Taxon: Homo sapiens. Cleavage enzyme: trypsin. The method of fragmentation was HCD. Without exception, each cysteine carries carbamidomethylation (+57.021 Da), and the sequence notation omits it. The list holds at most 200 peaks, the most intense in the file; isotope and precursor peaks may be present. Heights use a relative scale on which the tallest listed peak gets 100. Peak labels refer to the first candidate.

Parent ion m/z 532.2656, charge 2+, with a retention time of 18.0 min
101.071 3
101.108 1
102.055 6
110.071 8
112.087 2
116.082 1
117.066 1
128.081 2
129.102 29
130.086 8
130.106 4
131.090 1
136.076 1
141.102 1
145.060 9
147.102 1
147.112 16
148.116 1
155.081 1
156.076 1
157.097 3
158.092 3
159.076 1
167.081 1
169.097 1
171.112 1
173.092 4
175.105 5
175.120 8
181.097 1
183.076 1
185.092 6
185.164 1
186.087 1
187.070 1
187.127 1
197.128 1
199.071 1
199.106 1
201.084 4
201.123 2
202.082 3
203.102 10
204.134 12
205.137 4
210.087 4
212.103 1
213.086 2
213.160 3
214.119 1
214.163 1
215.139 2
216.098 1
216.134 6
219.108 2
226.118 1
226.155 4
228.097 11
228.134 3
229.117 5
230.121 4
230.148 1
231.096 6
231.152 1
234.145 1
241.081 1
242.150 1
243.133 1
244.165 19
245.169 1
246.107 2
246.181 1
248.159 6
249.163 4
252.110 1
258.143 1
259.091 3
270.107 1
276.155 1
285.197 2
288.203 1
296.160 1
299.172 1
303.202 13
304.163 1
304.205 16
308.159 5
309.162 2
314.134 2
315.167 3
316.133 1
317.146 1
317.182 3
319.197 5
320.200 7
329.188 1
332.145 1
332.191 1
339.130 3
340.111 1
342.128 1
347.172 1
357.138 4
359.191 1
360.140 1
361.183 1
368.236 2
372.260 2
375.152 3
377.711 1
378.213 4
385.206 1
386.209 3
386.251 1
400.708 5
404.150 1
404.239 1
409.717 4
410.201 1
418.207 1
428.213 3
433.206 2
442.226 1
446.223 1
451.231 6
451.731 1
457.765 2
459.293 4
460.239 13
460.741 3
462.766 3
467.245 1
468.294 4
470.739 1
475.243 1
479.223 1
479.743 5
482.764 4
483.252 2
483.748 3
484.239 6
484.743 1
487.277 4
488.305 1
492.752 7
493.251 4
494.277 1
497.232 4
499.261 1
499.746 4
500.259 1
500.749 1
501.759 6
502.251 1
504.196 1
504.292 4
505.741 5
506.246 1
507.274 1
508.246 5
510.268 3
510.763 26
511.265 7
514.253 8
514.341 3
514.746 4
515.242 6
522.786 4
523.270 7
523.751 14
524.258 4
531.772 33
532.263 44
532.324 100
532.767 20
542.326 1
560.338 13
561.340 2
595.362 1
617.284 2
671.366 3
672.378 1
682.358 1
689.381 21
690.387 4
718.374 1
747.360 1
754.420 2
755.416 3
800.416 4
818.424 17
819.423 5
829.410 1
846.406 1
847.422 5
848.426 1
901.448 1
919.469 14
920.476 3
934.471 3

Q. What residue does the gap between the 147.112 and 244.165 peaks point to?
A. A gap of 97.053 fits proline (P), residue mass 97.053.

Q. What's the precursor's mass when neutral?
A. The expression (m/z − 1.00728) × 2 evaluates to 1062.517 Da.

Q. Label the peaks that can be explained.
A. y1 +K at 147.112, y2 +P at 244.165, y3 +K at 372.260, y4 +S at 459.293, y4(2+) at 230.148, y5 +T at 560.338, y6 +E at 689.381, y7 +E at 818.424, y7(2+) at 409.717, y8 +T at 919.469, y8(2+) at 460.239, b1 +[Carbamyl]-T at 145.060, b2 +T at 246.107, b3 +E at 375.152, b4 +E at 504.196, y1-18 at 129.102, y1-17 at 130.086, y2-18 at 226.155, y5-18 at 542.326, y6-18 at 671.366, y7-18 at 800.416, y7-18(2+) at 400.708, y8-18(2+) at 451.231, b2-18 at 228.097, b3-18 at 357.138, a1 at 117.066, prec-17(2+) at 523.751, prec(2+) at 532.263, internal TSK-18 at 299.172, internal TSK at 317.182, internal TEE-18 at 342.128, internal TEE at 360.140, internal ETSK at 446.223, imm K at 101.108, imm E at 102.055, y1-18+i at 130.106, y1-17+i at 131.090, y1+i at 148.116, y2+i at 245.169, y8-18(2+)+i at 451.731, y8(2+)+i at 460.741, prec-17(2+)+i at 524.258, prec(2+)+i at 532.767, y5+i at 561.340, y6+i at 690.387, y7+i at 819.423, y8+i at 920.476

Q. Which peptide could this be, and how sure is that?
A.
1. [Carbamyl]-TTEETSKPK: 99%

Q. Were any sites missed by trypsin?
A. Zero missed sites.

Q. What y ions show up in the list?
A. y1, y2, y3, y4, y5, y6, y7 and y8.